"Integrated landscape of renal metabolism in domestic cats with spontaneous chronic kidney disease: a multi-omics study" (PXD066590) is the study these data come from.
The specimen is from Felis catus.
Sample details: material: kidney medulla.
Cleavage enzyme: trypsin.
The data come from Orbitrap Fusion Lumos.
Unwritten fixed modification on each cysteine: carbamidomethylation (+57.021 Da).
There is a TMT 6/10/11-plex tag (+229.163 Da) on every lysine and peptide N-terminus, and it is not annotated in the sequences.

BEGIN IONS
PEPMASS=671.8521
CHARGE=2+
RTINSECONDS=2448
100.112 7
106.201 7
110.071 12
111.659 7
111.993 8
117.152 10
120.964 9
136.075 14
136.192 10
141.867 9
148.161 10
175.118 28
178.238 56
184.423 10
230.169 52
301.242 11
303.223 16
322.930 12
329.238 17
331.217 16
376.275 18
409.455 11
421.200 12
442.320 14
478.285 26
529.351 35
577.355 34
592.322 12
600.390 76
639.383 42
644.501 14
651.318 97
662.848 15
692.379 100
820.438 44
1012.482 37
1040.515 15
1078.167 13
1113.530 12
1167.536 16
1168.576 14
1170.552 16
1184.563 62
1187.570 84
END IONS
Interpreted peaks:
175.118  y1
651.318  y5
1012.482  y8
331.217  b1
478.285  b2
577.355  b3
692.379  b4
820.438  b5
1040.515  b7
1168.576  b8
303.223  a1
662.848  p-H2O++
136.075  immonium Y
230.169  cleaved tag
Peptide: TFVDQYGQR (high)
Mods: only the fixed ones; Elemental formula: C57[13C]4H92N15[15N]O18; Precursor error: +1.2 ppm; Matched intensity: 45%; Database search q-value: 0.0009; Species: Felis catus; Residues whose order the peaks leave open: Y6-G7